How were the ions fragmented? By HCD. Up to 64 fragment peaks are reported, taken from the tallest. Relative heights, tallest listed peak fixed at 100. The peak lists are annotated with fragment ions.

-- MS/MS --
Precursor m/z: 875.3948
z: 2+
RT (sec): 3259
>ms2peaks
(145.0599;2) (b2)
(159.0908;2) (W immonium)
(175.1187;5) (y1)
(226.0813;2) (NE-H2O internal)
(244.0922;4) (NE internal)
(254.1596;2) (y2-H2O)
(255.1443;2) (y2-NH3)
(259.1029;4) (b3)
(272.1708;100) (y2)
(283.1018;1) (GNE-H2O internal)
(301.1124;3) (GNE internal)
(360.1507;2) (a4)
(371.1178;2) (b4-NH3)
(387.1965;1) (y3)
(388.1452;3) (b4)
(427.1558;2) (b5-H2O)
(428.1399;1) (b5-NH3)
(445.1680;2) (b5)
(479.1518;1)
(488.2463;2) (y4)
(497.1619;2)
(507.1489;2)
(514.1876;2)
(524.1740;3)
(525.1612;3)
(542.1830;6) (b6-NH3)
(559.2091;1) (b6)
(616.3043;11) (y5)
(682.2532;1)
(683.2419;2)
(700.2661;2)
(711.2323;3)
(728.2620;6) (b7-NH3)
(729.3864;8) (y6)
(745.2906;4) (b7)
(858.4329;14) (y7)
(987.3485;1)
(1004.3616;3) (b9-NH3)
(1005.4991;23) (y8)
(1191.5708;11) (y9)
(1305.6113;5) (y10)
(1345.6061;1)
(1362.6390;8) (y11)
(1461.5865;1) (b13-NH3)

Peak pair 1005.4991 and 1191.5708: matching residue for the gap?
The spacing comes out at 186.0717. That corresponds to tryptophan (W), residue mass 186.0793.

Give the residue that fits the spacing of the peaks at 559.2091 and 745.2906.
Subtraction gives 186.0815, which matches the residue mass of tryptophan (W) (186.0793).

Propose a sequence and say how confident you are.
* SGNEGNWFEIQTDPR [99%]

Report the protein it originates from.
Desmoglein-3 (DSG3, P32926), residues 309 to 323.

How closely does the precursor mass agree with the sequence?
Theoretical m/z 875.3950; mass error -0.2 ppm.

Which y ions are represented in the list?
y1, y2, y3, y4, y5, y6, y7, y8, y9, y10 and y11.

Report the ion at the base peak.
m/z 272.1708 represents y2, namely the last 2 residues (PR), charge 1+.